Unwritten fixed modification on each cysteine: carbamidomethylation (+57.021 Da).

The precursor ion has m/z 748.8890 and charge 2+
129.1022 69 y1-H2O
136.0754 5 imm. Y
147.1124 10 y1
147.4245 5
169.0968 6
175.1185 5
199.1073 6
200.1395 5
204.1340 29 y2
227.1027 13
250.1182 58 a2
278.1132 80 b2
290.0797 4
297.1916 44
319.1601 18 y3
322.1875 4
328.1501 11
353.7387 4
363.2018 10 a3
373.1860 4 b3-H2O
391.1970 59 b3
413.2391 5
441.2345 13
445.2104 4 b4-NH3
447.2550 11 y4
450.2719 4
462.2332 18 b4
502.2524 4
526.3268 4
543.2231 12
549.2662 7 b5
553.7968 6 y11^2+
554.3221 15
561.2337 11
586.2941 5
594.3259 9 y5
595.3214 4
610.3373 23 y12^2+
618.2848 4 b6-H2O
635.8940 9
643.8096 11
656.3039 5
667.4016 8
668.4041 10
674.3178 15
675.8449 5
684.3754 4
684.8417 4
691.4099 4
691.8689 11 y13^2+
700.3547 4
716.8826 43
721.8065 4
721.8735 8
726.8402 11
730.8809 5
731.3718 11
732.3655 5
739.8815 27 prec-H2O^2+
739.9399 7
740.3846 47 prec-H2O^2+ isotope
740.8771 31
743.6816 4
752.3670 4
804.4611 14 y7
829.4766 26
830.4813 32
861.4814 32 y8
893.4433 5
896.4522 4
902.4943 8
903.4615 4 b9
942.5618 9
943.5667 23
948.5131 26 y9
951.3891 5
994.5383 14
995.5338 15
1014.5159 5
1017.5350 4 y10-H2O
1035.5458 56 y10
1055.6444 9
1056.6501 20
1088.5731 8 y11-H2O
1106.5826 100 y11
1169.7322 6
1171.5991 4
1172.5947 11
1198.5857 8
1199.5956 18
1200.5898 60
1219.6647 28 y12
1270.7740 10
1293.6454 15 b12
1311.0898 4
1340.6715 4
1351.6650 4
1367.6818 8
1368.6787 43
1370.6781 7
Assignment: NYIASSGPLFKDGK, probability 99%
Modified residues: none; Chemical formula: C68H105N17O21; Error: -2.4 ppm; Bonds covered: 12 of 13; Observed mass: 1495.763 Da; Residues whose order the peaks leave open: P8-L9

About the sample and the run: Fragmentation mode: HCD. The sample consists of synthetic peptides.